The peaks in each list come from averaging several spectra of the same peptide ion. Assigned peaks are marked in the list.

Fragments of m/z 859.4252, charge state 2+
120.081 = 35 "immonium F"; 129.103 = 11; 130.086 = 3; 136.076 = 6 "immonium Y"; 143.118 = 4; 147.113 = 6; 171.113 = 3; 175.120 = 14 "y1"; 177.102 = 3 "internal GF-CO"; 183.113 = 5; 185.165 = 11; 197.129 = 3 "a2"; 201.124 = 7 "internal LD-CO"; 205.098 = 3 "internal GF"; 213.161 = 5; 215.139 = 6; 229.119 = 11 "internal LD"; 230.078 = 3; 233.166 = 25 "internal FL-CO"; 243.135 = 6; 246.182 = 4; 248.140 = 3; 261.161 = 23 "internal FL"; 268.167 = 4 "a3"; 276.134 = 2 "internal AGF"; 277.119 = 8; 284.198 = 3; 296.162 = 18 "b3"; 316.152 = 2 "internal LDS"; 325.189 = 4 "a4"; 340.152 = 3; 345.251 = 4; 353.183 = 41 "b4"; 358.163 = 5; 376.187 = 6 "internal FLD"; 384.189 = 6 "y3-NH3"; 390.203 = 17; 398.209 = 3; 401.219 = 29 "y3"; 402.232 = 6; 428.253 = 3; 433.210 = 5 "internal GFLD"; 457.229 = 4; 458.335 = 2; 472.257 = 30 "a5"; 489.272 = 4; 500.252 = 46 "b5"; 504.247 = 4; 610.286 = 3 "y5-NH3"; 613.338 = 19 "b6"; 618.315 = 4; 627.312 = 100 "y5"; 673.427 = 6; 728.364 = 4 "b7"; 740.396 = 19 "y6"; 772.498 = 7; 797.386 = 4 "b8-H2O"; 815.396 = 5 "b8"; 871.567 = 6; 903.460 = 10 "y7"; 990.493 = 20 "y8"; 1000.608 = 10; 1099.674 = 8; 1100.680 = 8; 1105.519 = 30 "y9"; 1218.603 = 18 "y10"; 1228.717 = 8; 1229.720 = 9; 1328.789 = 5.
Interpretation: E(pyro)LAGFLDSYIPEPER
Reliability: 0.99
Lower-ranked matches: none
Chemical formula: C79H116N18O25 | Intensity explained: 73% | Cleavages seen: 10 of 14 | Residues the ladder does not order: E1-A3, P11-E12, P13-E14

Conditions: Organism(s): Escherichia coli. These are HCD spectra.